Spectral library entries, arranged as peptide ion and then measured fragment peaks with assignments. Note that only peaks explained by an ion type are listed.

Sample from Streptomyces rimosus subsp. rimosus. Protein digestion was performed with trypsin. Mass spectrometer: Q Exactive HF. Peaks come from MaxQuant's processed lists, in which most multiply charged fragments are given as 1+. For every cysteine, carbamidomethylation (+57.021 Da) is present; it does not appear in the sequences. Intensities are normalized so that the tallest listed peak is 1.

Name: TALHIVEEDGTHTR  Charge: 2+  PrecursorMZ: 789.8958
```text
1043.478   1.00 <y9>
1156.561   0.64 <y10>
423.236   0.54 <b4>
1293.620   0.53 <y11>
110.072   0.42 <imm H>
571.296   0.38 <y5>
944.408   0.32 <y8>
536.322   0.27 <b5>
251.151   0.26 <int LH>
395.241   0.21 <a4>
173.093   0.21 <b2>
223.156   0.20 <int LH-CO>
815.367   0.14 <y7>
229.119   0.12 <int VE>
358.162   0.10 <int VEE>
508.325   0.10 <a5>
686.323   0.10 <y6>
175.120   0.09 <y1>
```
Chance of being right: 99%